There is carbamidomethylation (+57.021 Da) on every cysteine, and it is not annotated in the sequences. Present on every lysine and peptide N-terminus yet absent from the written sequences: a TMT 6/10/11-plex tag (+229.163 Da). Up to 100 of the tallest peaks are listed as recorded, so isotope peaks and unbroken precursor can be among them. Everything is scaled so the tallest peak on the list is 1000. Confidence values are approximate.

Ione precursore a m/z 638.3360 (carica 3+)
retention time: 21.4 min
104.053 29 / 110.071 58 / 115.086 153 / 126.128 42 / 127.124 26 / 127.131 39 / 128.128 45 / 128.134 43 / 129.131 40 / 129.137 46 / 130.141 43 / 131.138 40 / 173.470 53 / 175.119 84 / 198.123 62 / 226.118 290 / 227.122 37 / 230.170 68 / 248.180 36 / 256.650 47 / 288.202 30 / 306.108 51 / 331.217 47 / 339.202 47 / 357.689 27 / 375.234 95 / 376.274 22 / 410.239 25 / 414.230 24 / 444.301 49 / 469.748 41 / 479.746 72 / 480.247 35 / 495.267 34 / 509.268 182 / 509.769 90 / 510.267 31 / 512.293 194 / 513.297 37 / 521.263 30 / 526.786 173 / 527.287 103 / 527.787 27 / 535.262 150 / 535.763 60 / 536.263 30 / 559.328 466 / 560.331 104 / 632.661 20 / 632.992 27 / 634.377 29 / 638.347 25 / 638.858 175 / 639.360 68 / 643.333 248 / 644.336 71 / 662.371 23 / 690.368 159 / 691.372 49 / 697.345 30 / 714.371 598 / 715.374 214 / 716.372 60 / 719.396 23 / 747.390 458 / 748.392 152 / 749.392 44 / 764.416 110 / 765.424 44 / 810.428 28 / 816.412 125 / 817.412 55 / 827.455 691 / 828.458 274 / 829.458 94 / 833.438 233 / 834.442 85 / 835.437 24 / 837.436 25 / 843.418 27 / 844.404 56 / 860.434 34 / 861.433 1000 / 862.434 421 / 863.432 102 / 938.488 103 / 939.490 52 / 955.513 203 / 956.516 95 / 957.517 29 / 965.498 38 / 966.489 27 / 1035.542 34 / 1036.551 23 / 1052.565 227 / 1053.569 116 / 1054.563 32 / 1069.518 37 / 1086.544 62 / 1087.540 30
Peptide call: TLDMGNPQLAMHSIR
Confidence: confident
Elemental formula: C78[13C]4H138N23[15N]O24S2 | Share of listed intensity explained: 83% | Protein: aspartyl aminopeptidase (CTHT_0070450, G0SHL4) | Observed mass: 1911.986 Da
Annotation: 104.053: Imm-M | 110.071: Imm-H | 126.128: tag reporter | 127.124: tag reporter | 127.131: tag reporter | 128.128: tag reporter | 128.134: tag reporter | 129.131: tag reporter | 129.137: tag reporter | 130.141: tag reporter | 131.138: tag reporter | 175.119: y1 | 198.123: int(PQ-28) | 226.118: int(PQ) | 227.122: int(PQ)+i | 230.170: tag ion | 256.650: y4(2+) | 288.202: y2 | 331.217: b1 | 339.202: int(PQL) | 357.689: y6(2+) | 375.234: y3 | 410.239: int(PQLA) | 414.230: y7(2+) | 444.301: b2 | 469.748: y8-17(2+) | 495.267: y4-17 | 512.293: y4 | 513.297: y4+i | 526.786: y9(2+) | 527.287: y9(2+)+i | 527.787: y9(2+)+2i | 559.328: b3 | 560.331: b3+i | 632.661: precursor-17(3+) | 632.992: precursor-17(3+)+i | 643.333: y5 | 644.336: y5+i | 662.371: a4 | 690.368: b4 | 691.372: b4+i | 697.345: y6-17 | 714.371: y6 | 715.374: y6+i | 716.372: y6+2i | 719.396: a5 | 747.390: b5 | 748.392: b5+i | 749.392: b5+2i | 810.428: y7-17 | 827.455: y7 | 828.458: y7+i | 829.458: y7+2i | 833.438: a6 | 834.442: a6+i | 835.437: a6+2i | 843.418: b6-18 | 844.404: b6-17 | 861.433: b6 | 862.434: b6+i | 863.432: b6+2i | 938.488: y8-17 | 939.490: y8-17+i | 955.513: y8 | 956.516: y8+i | 957.517: y8+2i | 1035.542: y9-17 | 1036.551: y9-17+i | 1052.565: y9 | 1053.569: y9+i | 1069.518: b8-17 | 1086.544: b8 | 1087.540: b8+i

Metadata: The analysed material came from Thermochaetoides thermophila. Experimental condition: strain: CGMCC 3.17990; material: mycelium; medium: CCM medium; time: 3 days growth; temperature: 30, 50 and 55 °C mixed in one TMT set; fraction: 15. The protease here was trypsin. Mass spectrometer Q Exactive Plus, fragmentation HCD.